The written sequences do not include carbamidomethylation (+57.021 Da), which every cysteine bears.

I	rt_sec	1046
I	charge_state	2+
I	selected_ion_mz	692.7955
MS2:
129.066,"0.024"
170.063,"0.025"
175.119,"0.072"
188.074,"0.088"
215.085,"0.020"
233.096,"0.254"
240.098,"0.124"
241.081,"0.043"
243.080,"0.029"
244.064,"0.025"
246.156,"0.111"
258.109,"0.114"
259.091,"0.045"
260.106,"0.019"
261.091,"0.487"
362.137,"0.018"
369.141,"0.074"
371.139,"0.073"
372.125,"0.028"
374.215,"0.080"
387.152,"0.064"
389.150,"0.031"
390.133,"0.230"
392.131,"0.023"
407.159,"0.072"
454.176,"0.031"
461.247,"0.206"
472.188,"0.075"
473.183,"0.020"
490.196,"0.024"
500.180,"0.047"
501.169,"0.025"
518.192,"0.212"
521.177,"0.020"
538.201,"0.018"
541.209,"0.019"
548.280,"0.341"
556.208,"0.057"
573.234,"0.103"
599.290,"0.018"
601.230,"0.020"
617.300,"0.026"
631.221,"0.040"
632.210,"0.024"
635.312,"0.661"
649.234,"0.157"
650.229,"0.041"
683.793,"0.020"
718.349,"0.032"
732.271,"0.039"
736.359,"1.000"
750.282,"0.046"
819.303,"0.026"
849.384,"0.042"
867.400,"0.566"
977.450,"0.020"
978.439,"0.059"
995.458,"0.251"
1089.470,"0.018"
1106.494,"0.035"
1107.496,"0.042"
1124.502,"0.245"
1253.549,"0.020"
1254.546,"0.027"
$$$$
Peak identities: 175.119 -> y1, 246.156 -> y2, 374.215 -> y3, 461.247 -> y4, 548.280 -> y5, 635.312 -> y6, 736.359 -> y7, 867.400 -> y8, 995.458 -> y9, 1124.502 -> y10, 1253.549 -> y11, 261.091 -> b2, 390.133 -> b3, 518.192 -> b4, 649.234 -> b5, 750.282 -> b6, 617.300 -> y6-H2O, 718.349 -> y7-H2O, 849.384 -> y8-H2O, 977.450 -> y9-H2O, 978.439 -> y9-NH3, 1106.494 -> y10-H2O, 243.080 -> b2-H2O, 372.125 -> b3-H2O, 500.180 -> b4-H2O, 501.169 -> b4-NH3, 631.221 -> b5-H2O, 632.210 -> b5-NH3, 732.271 -> b6-H2O, 819.303 -> b7-H2O, 233.096 -> a2, 362.137 -> a3, 490.196 -> a4, 683.793 -> precursor-H2O++, 240.098 -> internal-EQ-H2O, 241.081 -> internal-EE-H2O, 258.109 -> internal-EQ, 259.091 -> internal-EE, 260.106 -> internal-QM, 369.141 -> internal-EEQ-H2O, 371.139 -> internal-EQM-H2O, 387.152 -> internal-EEQ, 389.150 -> internal-EQM, 407.159 -> internal-MTSS, 1107.496 -> y10-H2O 13C, 1254.546 -> y11 13C
Possible sequences:
1. MEEQMTSSSQAR (prob. 0.99)
Molecular formula: C52H89N17O23S2
Monoisotopic mass: 1383.5759 Da
Bonds covered: 11 of 11
Organism: Homo sapiens
Residues whose order the peaks leave open: none

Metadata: The biological source of the sample is Homo sapiens. For digestion, trypsin was used. The spectra were recorded with HCD fragmentation.